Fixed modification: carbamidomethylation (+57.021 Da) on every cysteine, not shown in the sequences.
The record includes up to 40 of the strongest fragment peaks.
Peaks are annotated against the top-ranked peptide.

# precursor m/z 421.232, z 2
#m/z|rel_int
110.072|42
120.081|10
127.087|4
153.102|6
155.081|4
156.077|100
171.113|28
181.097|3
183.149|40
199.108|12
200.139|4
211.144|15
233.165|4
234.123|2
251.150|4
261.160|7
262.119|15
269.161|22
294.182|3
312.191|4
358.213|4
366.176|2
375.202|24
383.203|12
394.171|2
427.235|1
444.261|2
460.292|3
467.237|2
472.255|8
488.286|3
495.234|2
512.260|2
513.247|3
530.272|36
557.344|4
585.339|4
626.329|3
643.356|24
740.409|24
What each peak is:
ion	m/z
y1+	156.077
y2+	269.161
y3+	383.203
y4+	530.272
y5+	643.356
y6+	740.409
b2+	199.108
b3+	312.191
y2-H2O+	251.150
y3-NH3+	366.176
y4-H2O+	512.260
y4-NH3+	513.247
y5-NH3+	626.329
b2-H2O+	181.097
b3-H2O+	294.182
a2+	171.113
int(PL-CO)	183.149
int(PL)	211.144
int(LF-CO)	233.165
int(FN-CO)	234.123
int(LF)	261.160
int(FN)	262.119
int(PLF)	358.213
int(LFN)	375.202
int(PLFN)	472.255
int(LFNL)	488.286
int(PLFNL)	585.339
H immonium	110.072
F immonium	120.081
Putative IDs:
1. TPLFNLH 99%
Share of listed intensity explained: 93%
Bond coverage: 6 of 6
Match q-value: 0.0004
Precursor neutral mass: 840.449 Da
Cleavage: one end was not made by the enzyme
Order not fixed by the main ion series: none

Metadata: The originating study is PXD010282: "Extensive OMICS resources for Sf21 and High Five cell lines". Organisms in this study: Spodoptera frugiperda and Trichoplusia ni. The sample: strain: Sf21; material: cells; extract: tryptic peptides, high pH reversed-phase prefractionated; method: MaxQuant Andromeda peak list, HCD FTMS. The peptides come from proteins digested with trypsin. Fragments with a clear isotope pattern were recalculated as singly charged ions.